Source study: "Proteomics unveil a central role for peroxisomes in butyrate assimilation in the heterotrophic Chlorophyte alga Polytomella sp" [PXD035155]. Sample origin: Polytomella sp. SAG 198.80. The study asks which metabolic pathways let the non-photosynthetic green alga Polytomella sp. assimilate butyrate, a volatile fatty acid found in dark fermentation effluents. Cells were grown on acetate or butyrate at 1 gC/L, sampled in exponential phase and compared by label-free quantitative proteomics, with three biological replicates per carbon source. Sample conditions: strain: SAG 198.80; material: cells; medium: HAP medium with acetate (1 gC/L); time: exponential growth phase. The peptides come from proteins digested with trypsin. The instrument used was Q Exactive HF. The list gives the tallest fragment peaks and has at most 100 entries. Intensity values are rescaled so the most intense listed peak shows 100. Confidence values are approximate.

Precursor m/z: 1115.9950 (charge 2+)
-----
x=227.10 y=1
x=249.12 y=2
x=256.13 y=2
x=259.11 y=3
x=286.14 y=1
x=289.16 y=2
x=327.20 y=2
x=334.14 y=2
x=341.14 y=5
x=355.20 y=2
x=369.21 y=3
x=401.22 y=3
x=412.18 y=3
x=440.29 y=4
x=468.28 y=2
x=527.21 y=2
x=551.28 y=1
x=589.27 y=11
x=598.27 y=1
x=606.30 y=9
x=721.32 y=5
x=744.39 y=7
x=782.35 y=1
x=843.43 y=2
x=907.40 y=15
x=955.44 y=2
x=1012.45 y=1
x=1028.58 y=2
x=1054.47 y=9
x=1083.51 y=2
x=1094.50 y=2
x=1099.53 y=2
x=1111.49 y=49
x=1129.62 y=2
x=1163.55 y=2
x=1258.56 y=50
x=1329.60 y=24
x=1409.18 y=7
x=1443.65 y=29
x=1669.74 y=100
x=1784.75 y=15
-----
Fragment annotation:
m/z 289.16: y3 +GGR
m/z 606.30: y5 +W(diox)V
m/z 721.32: y6 +D
m/z 907.40: y7 +W
m/z 1054.47: y8 +F
m/z 1111.49: y9 +G
m/z 1258.56: y10 +F
m/z 1329.60: y11 +A
m/z 1443.65: y12 +N
m/z 1669.74: y14 +PE
m/z 1784.75: y15 +D
m/z 334.14: b3 +EFG
m/z 589.27: y5-NH3
m/z 259.11: b2-H2O
m/z 249.12: a2
m/z 227.10: int PE
m/z 286.14: int GID
m/z 341.14: int PEN
m/z 412.18: int PENA
Interpretation: EFGIDPENAFGFWDW(diox)VGGR
Chance of being right: 90%
Elemental formula: C104H135N25O31
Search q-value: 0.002
Precursor neutral mass: 2229.975 Da